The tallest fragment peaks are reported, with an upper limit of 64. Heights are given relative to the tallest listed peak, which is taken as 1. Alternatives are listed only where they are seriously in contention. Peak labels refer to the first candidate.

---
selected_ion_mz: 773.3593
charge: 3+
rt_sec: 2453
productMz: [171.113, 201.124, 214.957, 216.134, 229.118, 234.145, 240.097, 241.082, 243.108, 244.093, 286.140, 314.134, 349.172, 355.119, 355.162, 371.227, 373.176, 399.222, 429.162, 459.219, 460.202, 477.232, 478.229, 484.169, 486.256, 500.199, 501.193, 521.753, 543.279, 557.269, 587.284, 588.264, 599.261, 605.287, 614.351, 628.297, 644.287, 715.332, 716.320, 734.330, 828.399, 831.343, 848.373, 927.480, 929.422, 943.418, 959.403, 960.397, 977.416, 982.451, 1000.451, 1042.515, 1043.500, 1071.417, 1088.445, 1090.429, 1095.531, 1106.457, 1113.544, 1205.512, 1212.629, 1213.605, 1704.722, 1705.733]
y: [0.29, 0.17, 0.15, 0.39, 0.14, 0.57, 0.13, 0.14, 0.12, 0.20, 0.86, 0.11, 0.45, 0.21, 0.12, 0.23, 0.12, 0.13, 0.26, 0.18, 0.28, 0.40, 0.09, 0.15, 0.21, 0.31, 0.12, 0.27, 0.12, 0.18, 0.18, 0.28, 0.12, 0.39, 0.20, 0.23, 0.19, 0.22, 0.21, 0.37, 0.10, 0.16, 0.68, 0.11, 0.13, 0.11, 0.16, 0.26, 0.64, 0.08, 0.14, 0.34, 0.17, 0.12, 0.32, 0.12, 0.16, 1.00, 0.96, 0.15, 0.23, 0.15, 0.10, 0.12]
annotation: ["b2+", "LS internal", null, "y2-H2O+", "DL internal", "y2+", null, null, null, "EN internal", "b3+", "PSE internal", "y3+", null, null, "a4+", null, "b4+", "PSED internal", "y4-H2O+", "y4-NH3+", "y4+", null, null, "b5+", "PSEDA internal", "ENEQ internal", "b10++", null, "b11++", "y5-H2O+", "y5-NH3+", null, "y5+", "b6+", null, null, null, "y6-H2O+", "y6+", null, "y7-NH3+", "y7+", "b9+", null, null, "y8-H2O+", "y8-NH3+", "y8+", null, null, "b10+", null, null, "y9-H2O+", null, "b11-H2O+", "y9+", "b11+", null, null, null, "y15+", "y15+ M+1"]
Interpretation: LGDLSKPSEDAVEENEQQDSK
Probability: 0.99
PTMs: none; Calculated monoisotopic mass: 2317.0557 Da; Explained intensity: 77%; Backbone bonds with an ion: 16 of 20; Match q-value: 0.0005; Source protein: Sodium/potassium/calcium exchanger 1 (Slc24a1, Q91WD8); Location: 592-612; Species: Mus musculus; Observed mass: 2317.056 Da; Specificity: one end was not made by the enzyme

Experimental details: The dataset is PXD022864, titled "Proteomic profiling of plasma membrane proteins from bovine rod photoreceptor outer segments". Species in the dataset: Bos taurus and Mus musculus. Recorded for this sample: material: retina serial section; section number: 2. Digest: trypsin. The peptide ions were fragmented by HCD; the mass spectrometer was Q Exactive HF.